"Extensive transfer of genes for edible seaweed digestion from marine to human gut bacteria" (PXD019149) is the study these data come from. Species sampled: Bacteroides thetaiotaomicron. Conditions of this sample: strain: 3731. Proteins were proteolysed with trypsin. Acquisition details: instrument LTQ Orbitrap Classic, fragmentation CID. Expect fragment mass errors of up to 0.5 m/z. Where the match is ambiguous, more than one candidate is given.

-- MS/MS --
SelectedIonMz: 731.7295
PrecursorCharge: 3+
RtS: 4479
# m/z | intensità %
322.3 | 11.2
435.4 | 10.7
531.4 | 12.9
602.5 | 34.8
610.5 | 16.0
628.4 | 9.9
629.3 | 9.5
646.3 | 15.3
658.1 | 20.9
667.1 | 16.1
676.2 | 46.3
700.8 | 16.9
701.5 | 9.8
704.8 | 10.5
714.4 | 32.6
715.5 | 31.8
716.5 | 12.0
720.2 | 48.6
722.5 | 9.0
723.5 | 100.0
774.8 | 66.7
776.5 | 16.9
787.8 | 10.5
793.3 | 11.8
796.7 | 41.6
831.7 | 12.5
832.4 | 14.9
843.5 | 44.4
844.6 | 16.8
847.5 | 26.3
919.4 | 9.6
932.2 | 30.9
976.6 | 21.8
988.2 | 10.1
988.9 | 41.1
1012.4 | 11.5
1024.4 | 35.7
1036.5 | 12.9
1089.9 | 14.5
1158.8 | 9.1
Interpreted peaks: y5 531.4, y6 602.5, y8 843.5, y14++ 700.8, y15++ 774.8, b7 646.3, b8 793.3, b11 1036.5, b14++ 676.2, b16++ 796.7, b19++ 932.2, b20++ 988.9, b21++ 1024.4, b7-H2O 628.4, b10-H2O 919.4, b13-H2O++ 610.5, b14-H2O++ 667.1, b9-H2O or b17++ 832.4, y8 isotope 844.6
Sequence: VSSTGTIFGSVSNIQIAEALAK
ID confidence: 90%
Runners-up: none
Modifications: none; Precursor neutral mass: 2192.167 Da